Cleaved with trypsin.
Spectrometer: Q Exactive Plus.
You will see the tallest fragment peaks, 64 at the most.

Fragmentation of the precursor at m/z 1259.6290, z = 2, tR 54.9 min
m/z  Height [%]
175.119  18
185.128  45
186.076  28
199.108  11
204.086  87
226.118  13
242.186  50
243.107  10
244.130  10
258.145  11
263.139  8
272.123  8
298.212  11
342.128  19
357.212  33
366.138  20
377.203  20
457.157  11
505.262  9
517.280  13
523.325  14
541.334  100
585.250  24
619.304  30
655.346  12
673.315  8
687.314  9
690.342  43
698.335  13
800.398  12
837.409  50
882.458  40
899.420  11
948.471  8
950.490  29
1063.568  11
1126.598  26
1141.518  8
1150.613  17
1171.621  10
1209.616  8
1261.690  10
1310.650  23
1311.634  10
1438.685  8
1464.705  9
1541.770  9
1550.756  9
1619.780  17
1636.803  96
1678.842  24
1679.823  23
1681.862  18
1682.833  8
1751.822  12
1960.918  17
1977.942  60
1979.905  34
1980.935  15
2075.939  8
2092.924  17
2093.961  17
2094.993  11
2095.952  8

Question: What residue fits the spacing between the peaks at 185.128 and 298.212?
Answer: A difference of 113.084 is observed; it matches leucine or isoleucine (L/I), residue mass 113.084.

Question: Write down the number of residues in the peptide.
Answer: A total of 22 residues.

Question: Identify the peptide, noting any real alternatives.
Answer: AILKDPEDPTQC(+57.02)SLLFANQTEK
P(correct): 99%

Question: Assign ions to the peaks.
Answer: 541.334 (b(5)), 1636.803 (y(14)), 1977.942 (y(17)), 242.186 (internal LK), 837.409 (y(7)), 185.128 (b(2)), 690.342 (y(6)), 882.458 (b(8)), 357.212 (internal LKD), 619.304 (y(5)), 950.490 (y(8)), 1310.650 (y(11)), 377.203 (y(3)), 342.128 (internal DPE), 1681.862 (b(15)), 1150.613 (y(10)), 1960.918 (y(17)-NH3), 2092.924 (y(18)), 1619.780 (y(14)-NH3), 523.325 (b(5)-H2O), 1751.822 (y(15)), 298.212 (b(3)), 1063.568 (y(9)), 258.145 (y(2)-H2O), 199.108 (internal PT), 457.157 (internal DPED), 244.130 (internal KD), 243.107 (internal NQ), 687.314 (internal PTQC(+57.02)SL), 505.262 (y(4)), 1550.756 (b(14)-H2O), 1438.685 (y(12)), 673.315 (y(6)-NH3), 2075.939 (y(18)-NH3)

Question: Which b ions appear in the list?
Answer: b2, b3, b5, b8 and b15.